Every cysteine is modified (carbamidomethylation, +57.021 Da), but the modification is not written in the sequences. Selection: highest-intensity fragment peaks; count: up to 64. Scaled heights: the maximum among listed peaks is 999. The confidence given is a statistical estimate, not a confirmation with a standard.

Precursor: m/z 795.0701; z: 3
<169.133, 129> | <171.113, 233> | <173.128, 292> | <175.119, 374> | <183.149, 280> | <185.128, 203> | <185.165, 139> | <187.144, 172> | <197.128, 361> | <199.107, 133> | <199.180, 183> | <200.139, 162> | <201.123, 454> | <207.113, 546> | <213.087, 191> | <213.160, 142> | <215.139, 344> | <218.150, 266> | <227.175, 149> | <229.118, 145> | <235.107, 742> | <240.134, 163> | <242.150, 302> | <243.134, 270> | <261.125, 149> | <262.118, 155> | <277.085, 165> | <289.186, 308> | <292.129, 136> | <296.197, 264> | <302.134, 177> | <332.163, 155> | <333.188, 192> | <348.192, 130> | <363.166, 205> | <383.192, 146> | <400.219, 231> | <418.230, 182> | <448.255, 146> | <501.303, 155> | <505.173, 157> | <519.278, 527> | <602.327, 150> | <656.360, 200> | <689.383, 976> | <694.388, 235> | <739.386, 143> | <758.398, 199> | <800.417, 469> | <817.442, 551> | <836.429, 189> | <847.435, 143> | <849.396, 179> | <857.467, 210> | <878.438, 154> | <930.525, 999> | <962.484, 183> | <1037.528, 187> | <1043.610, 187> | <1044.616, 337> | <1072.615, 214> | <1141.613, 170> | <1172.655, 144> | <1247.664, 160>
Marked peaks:
* 218.150 = y2
* 289.186 = y3
* 418.230 = y4
* 519.278 = y5
* 689.383 = y7
* 817.442 = y8
* 930.525 = y9
* 1043.610 = y10
* 1172.655 = y11
* 235.107 = b2
* 348.192 = b3
* 836.429 = b8
* 200.139 = y2-H2O
* 201.123 = y2-NH3
* 400.219 = y4-H2O
* 800.417 = y8-NH3
* 207.113 = a2
* 171.113 = internal-IG
* 185.128 = internal-AI
* 187.144 = internal-IT-CO
* 197.128 = internal-IT-H2O
* 199.180 = internal-II-CO
* 215.139 = internal-IT
* 227.175 = internal-II
* 242.150 = internal-IQ
* 243.134 = internal-EI
* 262.118 = internal-FN
* 277.085 = internal-M(ox)E
* 302.134 = internal-TEA
* 505.173 = internal-NNM(ox)E
Candidates:
  YAIGAFNVNNM(ox)EIIQGITEAAK (prob. 99%)
Monoisotopic mass: 2382.1889 Da; Matched intensity: 61%; Neutral mass: 2382.188 Da; Residues whose order the peaks leave open: Y1-A2, G4-V8, N9-M11, G16-I17, A21-K22

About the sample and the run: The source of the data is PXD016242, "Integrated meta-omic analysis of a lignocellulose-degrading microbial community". Experimental condition: organism: SEM1b microbial consortium (Ruminiclostridium thermocellum, Coprothermobacter proteolyticus, Methanothermobacter thermautotrophicus and others); material: cells from culture; medium: spruce cellulose medium; time: 18 h. Cleavage enzyme: trypsin. The measurements used Q Exactive as the mass spectrometer and HCD for fragmentation.